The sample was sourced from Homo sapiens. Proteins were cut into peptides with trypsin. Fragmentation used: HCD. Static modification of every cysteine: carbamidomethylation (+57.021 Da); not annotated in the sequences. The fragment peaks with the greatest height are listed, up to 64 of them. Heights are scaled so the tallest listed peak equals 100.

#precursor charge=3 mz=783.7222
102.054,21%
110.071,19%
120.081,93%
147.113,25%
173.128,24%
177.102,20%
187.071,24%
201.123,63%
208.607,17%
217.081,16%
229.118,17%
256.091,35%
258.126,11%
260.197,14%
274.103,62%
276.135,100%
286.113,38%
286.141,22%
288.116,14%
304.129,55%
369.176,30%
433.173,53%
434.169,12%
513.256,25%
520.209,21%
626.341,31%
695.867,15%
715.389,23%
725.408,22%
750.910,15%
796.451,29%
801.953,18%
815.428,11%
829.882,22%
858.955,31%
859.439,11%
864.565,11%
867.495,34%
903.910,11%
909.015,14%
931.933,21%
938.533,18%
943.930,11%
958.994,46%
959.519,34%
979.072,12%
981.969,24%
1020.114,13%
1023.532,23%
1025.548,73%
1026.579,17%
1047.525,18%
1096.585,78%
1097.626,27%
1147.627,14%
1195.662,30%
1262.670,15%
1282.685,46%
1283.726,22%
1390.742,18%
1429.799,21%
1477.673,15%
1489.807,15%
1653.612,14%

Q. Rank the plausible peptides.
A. [+42.0106]-NFESLSEAFSVASAAAVLSHNR
Estimated probability: 0.99
Lower-ranked matches: none close

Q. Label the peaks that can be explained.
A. 513.256 -> y4, 626.341 -> y5, 725.408 -> y6, 796.451 -> y7, 867.495 -> y8, 938.533 -> y9, 1025.548 -> y10, 1096.585 -> y11, 1195.662 -> y12, 1282.685 -> y13, 715.389 -> y14++, 750.910 -> y15++, 815.428 -> y16++, 858.955 -> y17++, 958.994 -> y19++, 1023.532 -> y20++, 304.129 -> b2, 433.173 -> b3, 520.209 -> b4, 286.113 -> b2-H2O, 276.135 -> a2, 173.128 -> internal SL-CO, 201.123 -> internal SL, 102.054 -> imm E, 110.071 -> imm H, 120.081 -> imm F

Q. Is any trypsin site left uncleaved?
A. None present.

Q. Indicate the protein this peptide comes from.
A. Dolichyl-diphosphooligosaccharide--protein glycosyltransferase subunit 2 (RPN2, P04844), residues 245 to 266.

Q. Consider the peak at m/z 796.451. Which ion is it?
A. m/z 796.451 is identified as y7, representing the last 7 residues (AVLSHNR), charge 1+.

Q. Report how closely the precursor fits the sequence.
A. Error in ppm: +2.2 (calculated m/z 783.7205).